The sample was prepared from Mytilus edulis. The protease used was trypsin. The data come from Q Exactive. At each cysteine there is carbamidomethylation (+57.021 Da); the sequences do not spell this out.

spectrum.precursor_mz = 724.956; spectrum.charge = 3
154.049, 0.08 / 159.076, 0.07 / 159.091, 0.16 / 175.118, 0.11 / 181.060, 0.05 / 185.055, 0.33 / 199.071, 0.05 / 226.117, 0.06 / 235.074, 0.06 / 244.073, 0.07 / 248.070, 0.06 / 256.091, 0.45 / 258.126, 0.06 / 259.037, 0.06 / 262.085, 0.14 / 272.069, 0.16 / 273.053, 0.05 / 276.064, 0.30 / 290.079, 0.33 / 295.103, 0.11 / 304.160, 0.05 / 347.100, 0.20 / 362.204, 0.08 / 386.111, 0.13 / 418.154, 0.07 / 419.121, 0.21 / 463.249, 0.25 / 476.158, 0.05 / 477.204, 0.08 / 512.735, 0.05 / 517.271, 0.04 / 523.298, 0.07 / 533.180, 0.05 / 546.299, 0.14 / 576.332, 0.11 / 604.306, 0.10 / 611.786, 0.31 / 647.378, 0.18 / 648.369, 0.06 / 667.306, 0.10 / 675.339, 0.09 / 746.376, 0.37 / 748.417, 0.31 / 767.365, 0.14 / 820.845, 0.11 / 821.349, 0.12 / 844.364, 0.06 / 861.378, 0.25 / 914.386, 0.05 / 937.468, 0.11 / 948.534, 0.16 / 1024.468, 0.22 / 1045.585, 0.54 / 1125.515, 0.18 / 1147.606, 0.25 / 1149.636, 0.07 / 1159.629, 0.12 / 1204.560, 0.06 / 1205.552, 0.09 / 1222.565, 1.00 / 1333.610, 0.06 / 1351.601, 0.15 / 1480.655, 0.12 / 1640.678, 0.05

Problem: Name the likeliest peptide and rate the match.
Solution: DCAWCEEPTYDAENKER
Confidence in the match: 0.99

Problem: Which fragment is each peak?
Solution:
- 159.091: immonium W
- 175.118: y1
- 248.070: a2
- 262.085: int. CE-CO
- 272.069: int. CE-H2O
- 276.064: b2
- 290.079: int. CE
- 304.160: y2
- 347.100: b3
- 418.154: int. CAW
- 419.121: int. CEE
- 476.158: int. WCE
- 512.735: y8++
- 533.180: b4
- 546.299: y4
- 611.786: y10++
- 667.306: y11-H2O++
- 675.339: y5
- 746.376: y6
- 820.845: y13++
- 821.349: y13++ M+1
- 1024.468: y8
- 1125.515: y9
- 1204.560: y10-H2O
- 1222.565: y10
- 1351.601: y11
- 1480.655: y12
- 1640.678: y13